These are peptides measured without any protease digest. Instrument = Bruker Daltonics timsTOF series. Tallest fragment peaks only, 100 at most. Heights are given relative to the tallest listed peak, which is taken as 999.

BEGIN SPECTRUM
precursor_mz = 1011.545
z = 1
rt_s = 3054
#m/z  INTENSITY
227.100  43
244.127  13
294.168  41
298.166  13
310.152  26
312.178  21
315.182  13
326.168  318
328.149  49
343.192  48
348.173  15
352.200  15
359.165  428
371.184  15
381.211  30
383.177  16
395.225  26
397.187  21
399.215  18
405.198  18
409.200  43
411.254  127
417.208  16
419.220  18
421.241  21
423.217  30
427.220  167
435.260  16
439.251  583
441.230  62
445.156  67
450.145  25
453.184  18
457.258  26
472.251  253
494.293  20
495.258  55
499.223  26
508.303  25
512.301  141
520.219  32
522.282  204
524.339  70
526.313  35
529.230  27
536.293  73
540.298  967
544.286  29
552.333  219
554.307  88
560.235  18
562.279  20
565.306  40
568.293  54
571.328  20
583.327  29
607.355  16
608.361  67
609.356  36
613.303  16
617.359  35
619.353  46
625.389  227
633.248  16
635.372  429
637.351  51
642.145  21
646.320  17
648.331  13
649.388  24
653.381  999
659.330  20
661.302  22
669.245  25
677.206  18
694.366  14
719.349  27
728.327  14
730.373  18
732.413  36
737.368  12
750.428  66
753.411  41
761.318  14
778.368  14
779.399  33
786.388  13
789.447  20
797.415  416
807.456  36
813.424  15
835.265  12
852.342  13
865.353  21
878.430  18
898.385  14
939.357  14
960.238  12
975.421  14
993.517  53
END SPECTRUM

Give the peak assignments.
359.165 y3 +PGW
472.251 y4 +L
571.328 y5 +V
797.415 y7 +PE
441.230 b4
540.298 b5 +V
653.381 b6 +L
750.428 b7 +P
807.456 b8 +G
779.399 y7-H2O
423.217 b4-H2O
522.282 b5-H2O
635.372 b6-H2O
732.413 b7-H2O
789.447 b8-H2O
512.301 a5
625.389 a6
993.517 prec-H2O
227.100 int. PE
326.168 int. PEV
328.149 int. TPE
427.220 int. TPEV
439.251 int. PEVL

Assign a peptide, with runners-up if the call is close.
1. ITPEVLPGW	near certain, 99%

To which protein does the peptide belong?
MICOS complex subunit MIC60 (IMMT, Q16891), residues 376 to 384.

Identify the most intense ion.
That peak, m/z 653.381, is b6: the first 6 residues (ITPEVL), charge 1+.

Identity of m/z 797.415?
The annotation at m/z 797.415 is y7, which stands for the last 7 residues (PEVLPGW), charge 1+.

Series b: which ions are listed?
b4, b5, b6, b7 and b8.